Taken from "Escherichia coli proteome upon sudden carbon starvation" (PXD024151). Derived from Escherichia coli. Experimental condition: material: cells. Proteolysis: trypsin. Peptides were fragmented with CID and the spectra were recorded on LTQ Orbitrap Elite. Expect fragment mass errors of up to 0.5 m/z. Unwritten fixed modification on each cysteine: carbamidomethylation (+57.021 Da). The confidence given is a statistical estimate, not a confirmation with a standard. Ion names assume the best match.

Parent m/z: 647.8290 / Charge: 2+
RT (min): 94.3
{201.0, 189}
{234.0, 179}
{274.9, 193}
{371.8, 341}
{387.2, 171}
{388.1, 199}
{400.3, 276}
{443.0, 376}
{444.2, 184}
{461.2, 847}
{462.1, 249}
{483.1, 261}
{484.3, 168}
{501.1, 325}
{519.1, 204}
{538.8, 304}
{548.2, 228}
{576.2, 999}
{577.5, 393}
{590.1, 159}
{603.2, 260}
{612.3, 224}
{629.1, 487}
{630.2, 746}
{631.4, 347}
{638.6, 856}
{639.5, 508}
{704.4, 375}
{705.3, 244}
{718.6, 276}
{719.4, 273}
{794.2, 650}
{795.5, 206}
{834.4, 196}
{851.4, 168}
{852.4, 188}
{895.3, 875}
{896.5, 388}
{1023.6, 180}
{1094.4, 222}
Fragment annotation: 274.9: y2 +QK | 461.2: y3 +W | 576.2: y4 +D | 794.2: y6 +FA | 895.3: y7 +T | 1023.6: y8 +Q | 1094.4: y9 +A | 548.2: y9++ | 201.0: b2 +IS | 400.3: b4 +AQ | 501.1: b5 +T | 834.4: b8 +FAD | 443.0: y3-H2O | 483.1: b5-H2O | 630.2: b6-H2O or y5-NH3 | 638.6: precursor-H2O++ | 462.1: y3 isotope
Peptide call: ISAQTFADWQK [0.99]
Modifications: none | Matched intensity: 55% | Bonds covered: 7 of 10 | From protein: Protease 3 (ptrA, P05458) | Protein's organism: Escherichia coli | Observed mass: 1293.643 Da